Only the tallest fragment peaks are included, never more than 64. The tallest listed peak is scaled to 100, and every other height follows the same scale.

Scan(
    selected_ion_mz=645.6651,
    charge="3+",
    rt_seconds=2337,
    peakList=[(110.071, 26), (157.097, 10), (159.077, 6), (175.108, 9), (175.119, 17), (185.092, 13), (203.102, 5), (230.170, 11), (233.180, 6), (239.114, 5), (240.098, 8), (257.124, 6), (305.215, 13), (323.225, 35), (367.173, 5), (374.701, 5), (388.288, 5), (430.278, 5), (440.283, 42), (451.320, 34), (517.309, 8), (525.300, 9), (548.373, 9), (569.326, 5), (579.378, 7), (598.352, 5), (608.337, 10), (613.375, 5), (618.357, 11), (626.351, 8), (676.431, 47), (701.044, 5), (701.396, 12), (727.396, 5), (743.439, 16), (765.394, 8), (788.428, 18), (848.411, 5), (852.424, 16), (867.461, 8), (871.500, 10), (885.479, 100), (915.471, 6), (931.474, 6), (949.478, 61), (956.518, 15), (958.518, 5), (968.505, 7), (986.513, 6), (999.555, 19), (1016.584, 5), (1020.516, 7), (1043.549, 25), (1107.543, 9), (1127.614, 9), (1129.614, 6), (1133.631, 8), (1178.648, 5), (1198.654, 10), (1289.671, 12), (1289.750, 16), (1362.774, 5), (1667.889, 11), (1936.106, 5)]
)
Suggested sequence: (tmtpro)-TTYGTSAPSM(ox)TSAALR (99%)
Modified residues: a TMTpro tag on the N-terminus and oxidation on M10; Chemical formula: C75[13C]7H136N20[15N]2O29S; Cleavages seen: 10 of 15; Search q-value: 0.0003; Source protein: Aflatoxin B1 aldehyde reductase member 2 (Akr7a2, Q8CG45); Location: 290-305; Order not fixed by the main ion series: T1-G4, A13-L15
Ion assignments: 175.12 [y1], 305.22 [whole tag], 430.28 [y4], 517.31 [y5], 618.36 [y6], 701.40 [y7-CH4SO], 727.40 [b4], 765.39 [y7], 788.43 [y8-CH4SO], 852.42 [y8], 885.48 [y9-CH4SO], 915.47 [b6], 931.47 [y9-H2O], 949.48 [y9], 956.52 [y10-CH4SO], 958.52 [a7], 968.51 [b7-H2O], 986.51 [b7], 1020.52 [y10], 1043.55 [y11-CH4SO], 1107.54 [y11]

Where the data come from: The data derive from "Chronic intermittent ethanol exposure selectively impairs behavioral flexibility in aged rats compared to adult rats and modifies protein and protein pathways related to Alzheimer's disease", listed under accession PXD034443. Organism of origin: Rattus norvegicus. Sample details: material: hippocampus; time: young adult (8 weeks old at start); tmt mix: ethanol gavage and water gavage rats; fraction: 5. Peptides were produced with trypsin as the protease. The experiment used Q Exactive HF as its mass spectrometer.